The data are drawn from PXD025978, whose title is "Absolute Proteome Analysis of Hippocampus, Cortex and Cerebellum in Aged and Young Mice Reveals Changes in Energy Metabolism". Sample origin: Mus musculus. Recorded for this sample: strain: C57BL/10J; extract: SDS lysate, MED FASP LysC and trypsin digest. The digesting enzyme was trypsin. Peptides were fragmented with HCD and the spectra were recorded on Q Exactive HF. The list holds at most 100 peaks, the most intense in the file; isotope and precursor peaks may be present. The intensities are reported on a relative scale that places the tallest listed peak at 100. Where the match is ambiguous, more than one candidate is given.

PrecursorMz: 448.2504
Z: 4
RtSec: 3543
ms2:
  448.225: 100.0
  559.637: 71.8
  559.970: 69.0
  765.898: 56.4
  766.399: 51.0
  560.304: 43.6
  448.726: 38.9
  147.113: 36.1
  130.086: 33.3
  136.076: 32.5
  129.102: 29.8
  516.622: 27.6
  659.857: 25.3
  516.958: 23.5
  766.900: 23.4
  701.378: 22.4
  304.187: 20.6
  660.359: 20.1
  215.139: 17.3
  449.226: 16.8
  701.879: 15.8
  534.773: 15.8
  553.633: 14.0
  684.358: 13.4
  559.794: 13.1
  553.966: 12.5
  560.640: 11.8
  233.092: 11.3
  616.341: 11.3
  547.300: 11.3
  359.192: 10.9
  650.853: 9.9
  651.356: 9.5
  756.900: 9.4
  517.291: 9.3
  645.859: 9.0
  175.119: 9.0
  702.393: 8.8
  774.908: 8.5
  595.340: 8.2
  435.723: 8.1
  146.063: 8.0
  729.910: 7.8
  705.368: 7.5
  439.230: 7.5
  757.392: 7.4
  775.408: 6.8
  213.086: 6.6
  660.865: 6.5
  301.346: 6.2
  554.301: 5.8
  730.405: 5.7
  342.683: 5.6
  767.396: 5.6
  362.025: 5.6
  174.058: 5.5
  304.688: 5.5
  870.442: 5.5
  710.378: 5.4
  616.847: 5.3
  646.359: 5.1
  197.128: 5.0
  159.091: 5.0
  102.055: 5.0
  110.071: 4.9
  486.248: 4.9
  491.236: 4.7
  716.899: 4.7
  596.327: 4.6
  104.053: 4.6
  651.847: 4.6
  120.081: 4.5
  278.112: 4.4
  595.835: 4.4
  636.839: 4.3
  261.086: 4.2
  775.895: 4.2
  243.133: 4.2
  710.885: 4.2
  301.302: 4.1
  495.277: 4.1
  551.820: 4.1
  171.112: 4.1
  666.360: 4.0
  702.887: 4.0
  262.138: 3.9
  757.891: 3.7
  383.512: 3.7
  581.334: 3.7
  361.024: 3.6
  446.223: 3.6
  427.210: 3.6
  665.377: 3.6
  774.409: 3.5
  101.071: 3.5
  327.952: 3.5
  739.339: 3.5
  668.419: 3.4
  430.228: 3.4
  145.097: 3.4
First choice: IESLRAIRYEISPDK - very high, 99%
Mods: none | Chemical formula: C79H132N22O25 | Share of listed intensity explained: 36% | Bond coverage: 9 of 14 | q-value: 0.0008 | From protein: A-type potassium channel modulatory protein DPP6 (Dpp6, Q9Z218) | Measured neutral mass: 1788.972 Da
Identified fragments: imm E = 102.055 | y1-H2O = 129.102 | y1-NH3 = 130.086 | imm Y = 136.076 | y1 = 147.113 | a2 = 215.139 | b2 = 243.133 | y2 = 262.138 | y3 = 359.192 | y4 = 446.223 | y13 3+ = 516.622 | y13 3+ M+1 = 516.958 | y13 3+ M+2 = 517.291 | b9 2+ = 551.820 | y14 3+ = 559.637 | y14 3+ M+1 = 559.970 | y14 3+ M+2 = 560.304 | y14 3+ M+3 = 560.640 | b5-H2O = 581.334 | y10 2+ = 596.327 | b10 2+ = 616.341 | b10 2+ M+1 = 616.847